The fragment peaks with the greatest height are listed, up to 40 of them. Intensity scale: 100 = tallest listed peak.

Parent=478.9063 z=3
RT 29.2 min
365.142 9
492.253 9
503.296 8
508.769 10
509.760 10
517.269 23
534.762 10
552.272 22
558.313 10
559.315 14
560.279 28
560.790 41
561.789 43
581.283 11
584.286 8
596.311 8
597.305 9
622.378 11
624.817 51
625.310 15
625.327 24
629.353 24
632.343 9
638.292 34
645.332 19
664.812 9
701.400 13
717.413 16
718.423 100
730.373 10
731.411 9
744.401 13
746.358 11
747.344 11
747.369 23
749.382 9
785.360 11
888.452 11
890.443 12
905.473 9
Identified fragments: 517.27 (y9++) | 552.27 (y10-NH3++) | 558.31 (y4-NH3) | 560.79 (y10++) | 596.31 (y11++) | 624.82 (y12++) | 629.35 (y5-NH3) | 717.41 (y6) | 888.45 (y8-NH3) | 905.47 (y8)
Best hit: ADGASQGMAAFRPR
Estimated confidence: 90%
Lower-ranked matches: nothing close
Modified residues: none
Elemental formula: C59H95N21O19S
Calculated monoisotopic mass: 1433.6834 Da
Error: +9.5 ppm
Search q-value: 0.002
Source protein: Dystonin (DST, Q03001)
Position in protein: 7391-7404
Measured neutral mass: 1433.697 Da
Residues whose order the peaks leave open: A1-D2, G7-M8, A9-R14

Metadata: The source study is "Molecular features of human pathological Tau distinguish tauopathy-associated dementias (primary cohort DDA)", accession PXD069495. The sample comes from Homo sapiens. Recorded for this sample: material: cerebral cortex; clinical group: chronic traumatic encephalopathy; extract: sarkosyl-insoluble fraction. Proteolytic enzyme: trypsin. The data come from timsTOF Pro.